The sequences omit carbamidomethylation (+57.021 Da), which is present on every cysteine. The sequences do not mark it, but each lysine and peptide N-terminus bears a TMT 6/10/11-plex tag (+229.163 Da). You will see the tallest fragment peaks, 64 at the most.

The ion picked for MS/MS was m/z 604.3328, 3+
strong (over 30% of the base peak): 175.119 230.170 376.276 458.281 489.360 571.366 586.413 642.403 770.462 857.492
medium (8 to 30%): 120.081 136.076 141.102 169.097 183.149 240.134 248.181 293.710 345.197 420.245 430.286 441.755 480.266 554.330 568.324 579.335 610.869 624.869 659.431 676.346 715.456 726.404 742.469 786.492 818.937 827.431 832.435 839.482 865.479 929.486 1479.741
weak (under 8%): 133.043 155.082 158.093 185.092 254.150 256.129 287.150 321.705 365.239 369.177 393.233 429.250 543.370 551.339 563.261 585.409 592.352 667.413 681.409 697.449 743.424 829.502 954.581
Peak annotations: 175.119 -> y1 +R, 563.261 -> y4 +LCD, 676.346 -> y5 +L, 832.435 -> y7 +GV, 929.486 -> y8 +P, 393.233 -> b1 +Y, 480.266 -> b2 +S, 579.335 -> b3 +V, 726.404 -> b4 +F, 441.755 -> b5++ +R, 568.324 -> b8++ +PGV, 624.869 -> b9++ +L, 681.409 -> b10++ +L, 818.937 -> b12++ +CD, 158.093 -> y1-NH3, 865.479 -> b5-NH3, 365.239 -> a1, 551.339 -> a3, 254.150 -> int PGV, 120.081 -> F immonium, 133.043 -> C(cam) immonium, 136.076 -> Y immonium, 230.170 -> intact tag
First choice: YSVFRPGVLLCDR [0.99]
Chemical formula: C79[13C]4H132N21[15N]O21S
Calculated monoisotopic mass: 1809.9763 Da
Share of listed intensity explained: 29%
Bond coverage: 10 of 12
Source protein: Protein HTATIP2 (HTATIP2, Q9BUP3)
Order taken from the database: G7-V8, C11-D12
Probable co-eluting peptide: DILAQSPAAEPLK [z=3] - 376.276 -> y1, 458.281 -> b2, 489.360 -> y2, 571.366 -> b3, 586.413 -> y3, 642.403 -> b4, 715.456 -> y4, 770.462 -> b5, 786.492 -> y5, 857.492 -> b6, 954.581 -> y7

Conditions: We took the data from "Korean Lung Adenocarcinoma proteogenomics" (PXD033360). Sample organism: Homo sapiens. Sample conditions: material: lung tissue; clinical group: never-smoker lung adenocarcinoma without EGFR or ALK alteration; extract: tryptic peptides, high-pH reversed-phase fraction, global proteome; fraction: 19. Protein digestion was performed with trypsin. The measurements used Q Exactive as the mass spectrometer and HCD for fragmentation.